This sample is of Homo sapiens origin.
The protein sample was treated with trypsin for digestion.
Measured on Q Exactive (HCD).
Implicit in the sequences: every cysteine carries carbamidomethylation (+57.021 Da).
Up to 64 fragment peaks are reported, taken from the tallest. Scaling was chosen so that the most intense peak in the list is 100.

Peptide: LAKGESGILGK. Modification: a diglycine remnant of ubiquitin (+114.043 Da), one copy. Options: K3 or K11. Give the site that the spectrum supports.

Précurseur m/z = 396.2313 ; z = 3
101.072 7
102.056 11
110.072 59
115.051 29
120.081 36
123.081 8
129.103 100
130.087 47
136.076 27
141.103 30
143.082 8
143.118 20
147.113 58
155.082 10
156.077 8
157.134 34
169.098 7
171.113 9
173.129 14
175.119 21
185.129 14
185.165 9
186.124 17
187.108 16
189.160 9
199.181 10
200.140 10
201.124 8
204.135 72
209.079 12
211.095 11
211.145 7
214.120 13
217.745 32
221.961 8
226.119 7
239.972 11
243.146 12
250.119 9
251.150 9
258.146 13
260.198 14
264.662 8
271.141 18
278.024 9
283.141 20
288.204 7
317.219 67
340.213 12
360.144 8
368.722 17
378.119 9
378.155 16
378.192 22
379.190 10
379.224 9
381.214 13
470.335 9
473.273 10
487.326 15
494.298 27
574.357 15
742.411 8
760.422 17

The modification must be on K3, not on K11, to fit y1 at 147.113, y2 at 204.135 and y3 at 317.219. The site turns out to be K3: LAK[+114.0429]GESGILGK.

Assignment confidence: firm, 99%
Labelled peaks:
- 102.056: immonium E
- 129.103: y1-H2O
- 130.087: y1-NH3
- 147.113: y1
- 157.134: a2
- 185.129: b2
- 186.124: y2-H2O
- 187.108: y2-NH3
- 204.135: y2
- 258.146: int. SGI
- 317.219: y3
- 487.326: y5
- 574.357: y6
- 742.411: y8-H2O
- 760.422: y8